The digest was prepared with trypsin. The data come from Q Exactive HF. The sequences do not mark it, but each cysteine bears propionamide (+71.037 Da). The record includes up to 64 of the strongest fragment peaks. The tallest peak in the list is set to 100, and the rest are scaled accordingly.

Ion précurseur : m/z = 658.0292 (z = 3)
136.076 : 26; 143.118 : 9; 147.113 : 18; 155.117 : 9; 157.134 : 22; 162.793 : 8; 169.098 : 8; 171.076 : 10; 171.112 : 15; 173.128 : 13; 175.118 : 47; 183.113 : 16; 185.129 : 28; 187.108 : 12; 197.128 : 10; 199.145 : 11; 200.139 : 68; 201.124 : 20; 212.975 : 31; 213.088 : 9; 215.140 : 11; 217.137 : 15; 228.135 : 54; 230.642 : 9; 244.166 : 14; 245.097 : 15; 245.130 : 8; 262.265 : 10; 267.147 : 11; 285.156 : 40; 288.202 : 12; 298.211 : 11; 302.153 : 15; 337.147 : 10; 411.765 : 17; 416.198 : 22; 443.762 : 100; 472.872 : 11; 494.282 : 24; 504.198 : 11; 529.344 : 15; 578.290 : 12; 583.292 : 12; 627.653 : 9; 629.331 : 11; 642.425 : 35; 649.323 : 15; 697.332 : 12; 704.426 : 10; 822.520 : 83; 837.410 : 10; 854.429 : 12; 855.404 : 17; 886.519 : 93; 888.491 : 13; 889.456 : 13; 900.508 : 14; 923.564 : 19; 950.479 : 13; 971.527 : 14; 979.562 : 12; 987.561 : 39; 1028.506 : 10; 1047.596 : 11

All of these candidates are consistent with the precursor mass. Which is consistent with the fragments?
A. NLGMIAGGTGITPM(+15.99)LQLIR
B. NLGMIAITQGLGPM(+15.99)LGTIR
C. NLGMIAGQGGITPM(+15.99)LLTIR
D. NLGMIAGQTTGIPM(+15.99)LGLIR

A fits best.

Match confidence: almost certain, 99%
Assignments:
- int. LG-CO, 143.12
- int. IA-CO, 157.13
- int. LG, 171.11
- y1+, 175.12
- int. IA, 185.13
- int. IT-H2O, 197.13
- a2+, 200.14
- int. IT, 215.14
- int. MI-CO, 217.14
- b2+, 228.14
- int. PM(+15.99), 245.10
- int. MI, 245.13
- b3-H2O+, 267.15
- b3+, 285.16
- y2+, 288.20
- int. LGM, 302.15
- y7-CH4SO++, 411.77
- b4+, 416.20
- y7++, 443.76
- y8++, 494.28
- y4+, 529.34
- b6-NH3+, 583.29
- y5+, 642.43
- b8-NH3+, 697.33
- y7-CH4SO+, 822.52
- b10-H2O+, 854.43
- b10-NH3+, 855.40
- y7+, 886.52
- y8-CH4SO+, 923.56
- y8+, 987.56